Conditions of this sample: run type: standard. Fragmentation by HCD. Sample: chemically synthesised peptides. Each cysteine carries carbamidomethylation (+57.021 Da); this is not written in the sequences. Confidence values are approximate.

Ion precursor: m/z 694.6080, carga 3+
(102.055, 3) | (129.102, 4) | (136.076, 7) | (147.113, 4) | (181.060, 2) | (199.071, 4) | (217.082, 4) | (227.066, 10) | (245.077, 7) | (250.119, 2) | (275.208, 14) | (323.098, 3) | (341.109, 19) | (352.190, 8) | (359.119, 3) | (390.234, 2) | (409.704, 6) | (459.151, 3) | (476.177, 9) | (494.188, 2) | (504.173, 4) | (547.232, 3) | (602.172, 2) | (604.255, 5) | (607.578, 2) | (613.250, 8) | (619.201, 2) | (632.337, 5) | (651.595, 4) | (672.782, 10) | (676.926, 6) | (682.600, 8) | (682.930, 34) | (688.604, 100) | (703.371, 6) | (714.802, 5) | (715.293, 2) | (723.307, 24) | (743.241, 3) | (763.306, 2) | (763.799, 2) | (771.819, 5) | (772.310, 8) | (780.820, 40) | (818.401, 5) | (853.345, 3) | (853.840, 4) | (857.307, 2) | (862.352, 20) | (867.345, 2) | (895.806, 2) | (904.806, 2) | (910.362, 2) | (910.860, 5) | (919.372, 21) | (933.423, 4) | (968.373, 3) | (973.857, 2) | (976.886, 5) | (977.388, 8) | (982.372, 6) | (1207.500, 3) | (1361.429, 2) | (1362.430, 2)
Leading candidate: EDNYDTHNCDDANQDKK (near certain)
Mass error: -0.3 ppm
Explained intensity: 79%
Fragment annotation: 688.604 = prec-H2O^3, 780.820 = y13^2, 723.307 = y12^2, 919.372 = y15^2, 862.352 = y14^2, 341.109 = b3-H2O, 275.208 = y2, 672.782 = y11^2, 227.066 = b2-H2O, 352.190 = y6^2, 772.310 = y13-NH3^2, 613.250 = y15^3, 977.388 = y16^2+i, 136.076 = immonium Y, 245.077 = b2, 703.371 = y6, 409.704 = y7^2, 632.337 = y5, 771.819 = y13-H2O^2, 910.860 = y15-NH3^2, 818.401 = y7, 976.886 = y16^2, 604.255 = y10^2, 504.173 = b4-H2O, 853.840 = y14-NH3^2, 651.595 = y16^3, 933.423 = y8, 129.102 = y1-H2O, 217.082 = a2, 147.113 = y1, 359.119 = b3, 1207.500 = y10, 547.232 = y9^2, 102.055 = a1, 853.345 = y14-H2O^2, 390.234 = y3, 1362.430 = b11-H2O+i, 619.201 = b5-H2O, 857.307 = b7-H2O, 1361.429 = b11-H2O, 910.362 = y15-H2O^2, 494.188 = internal-NYDT